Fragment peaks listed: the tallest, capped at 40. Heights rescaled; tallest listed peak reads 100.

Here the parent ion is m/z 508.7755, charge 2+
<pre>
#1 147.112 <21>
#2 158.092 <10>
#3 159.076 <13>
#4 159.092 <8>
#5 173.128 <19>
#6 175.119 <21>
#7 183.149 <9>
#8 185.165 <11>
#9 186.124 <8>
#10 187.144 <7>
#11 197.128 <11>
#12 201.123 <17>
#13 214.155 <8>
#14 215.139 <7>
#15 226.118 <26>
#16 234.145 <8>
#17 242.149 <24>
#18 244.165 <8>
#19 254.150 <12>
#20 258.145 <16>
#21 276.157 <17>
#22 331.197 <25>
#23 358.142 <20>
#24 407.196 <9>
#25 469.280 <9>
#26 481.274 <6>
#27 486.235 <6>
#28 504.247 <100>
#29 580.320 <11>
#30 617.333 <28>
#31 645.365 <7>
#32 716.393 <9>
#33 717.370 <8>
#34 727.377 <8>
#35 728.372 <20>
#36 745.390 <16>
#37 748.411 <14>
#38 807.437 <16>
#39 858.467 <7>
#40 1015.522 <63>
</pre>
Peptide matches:
#1 ASLQLPMEK [99%]
Modified residues: none; Elemental formula: C44H77N11O14S; Precursor mass error: -0.8 ppm; Share of listed intensity explained: 56%; Bonds covered: 7 of 8; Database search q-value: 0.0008; Source protein: Transformation/transcription domain-associated protein (TRRAP, Q9Y4A5); Species: Homo sapiens; Residues whose order the peaks leave open: A1-S2
Ions assigned: 504.247: y4 | 617.333: y5 | 242.149: int LQ | 147.112: y1 | 358.142: int PME | 728.372: y6-NH3 | 173.128: int SL-CO | 201.123: int SL | 276.157: y2 | 258.145: y2-H2O | 745.390: y6 | 159.076: b2 | 254.150: b3-H2O | 407.196: y3 | 244.165: a3 | 727.377: y6-H2O | 214.155: int LQ-CO | 858.467: y7 | 486.235: y4-H2O

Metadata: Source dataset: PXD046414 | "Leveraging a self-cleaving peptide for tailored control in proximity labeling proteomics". Origin (species): Homo sapiens. The sample: material: cells; extract: streptavidin pull-down of biotinylated proteins. Protein cleavage by trypsin. Data acquired on Q Exactive HF. Fragments with a clear isotope pattern were recalculated as singly charged ions.